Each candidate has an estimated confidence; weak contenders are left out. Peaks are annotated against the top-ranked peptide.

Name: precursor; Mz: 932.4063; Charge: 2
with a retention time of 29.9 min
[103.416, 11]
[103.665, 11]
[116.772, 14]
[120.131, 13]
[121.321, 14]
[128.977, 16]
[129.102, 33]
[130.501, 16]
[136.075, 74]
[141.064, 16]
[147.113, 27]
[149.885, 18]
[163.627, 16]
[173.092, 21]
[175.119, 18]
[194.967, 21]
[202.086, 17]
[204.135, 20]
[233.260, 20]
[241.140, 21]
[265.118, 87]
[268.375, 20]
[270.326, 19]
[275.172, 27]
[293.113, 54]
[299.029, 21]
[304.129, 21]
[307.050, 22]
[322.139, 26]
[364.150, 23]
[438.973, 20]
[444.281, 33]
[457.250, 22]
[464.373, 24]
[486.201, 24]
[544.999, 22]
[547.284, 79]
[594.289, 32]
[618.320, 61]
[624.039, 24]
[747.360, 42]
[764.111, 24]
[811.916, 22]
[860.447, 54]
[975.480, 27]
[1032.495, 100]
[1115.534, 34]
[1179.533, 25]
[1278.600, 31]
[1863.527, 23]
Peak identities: {"y(1)-H2O": 129.102, "Imm-Y": 136.075, "y(1)": 147.113, "internal-AT": 173.092, "a(2)": 265.118, "y(2)": 275.172, "b(2)": 293.113, "internal-TGY-H2O": 304.129, "internal-TGY": 322.139, "b(3)": 364.150, "y(6)": 547.284, "y(7)": 618.320, "y(8)": 747.360, "y(9)": 860.447, "y(10)": 975.480, "y(11)": 1032.495, "y(12)-CH4SO": 1115.534, "y(12)": 1179.533, "y(13)-CH4SO": 1278.600}
Proposed peptide: EYATGYM[+15.9949]GDLEAGGGTQK (confidence 99%)
Modified residues: oxidation on M7; Molecular formula: C78H118N20O31S; Theoretical neutral mass: 1862.7993 Da; Cleavages seen: 11 of 17; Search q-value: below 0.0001; Neutral mass: 1862.798 Da; Order not fixed by the main ion series: E1-Y2, T4-Y6, G13-T16

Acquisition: The sample was obtained from Prevotella intermedia ATCC 25611 = DSM 20706. Sample conditions: strain: ATCC 25611; medium: brain-heart infusion and tryptic soy broth with hemin, vitamin K and cysteine; time: 24 h growth. The proteins underwent trypsin digestion. The experiment used Orbitrap Fusion Lumos as its mass spectrometer.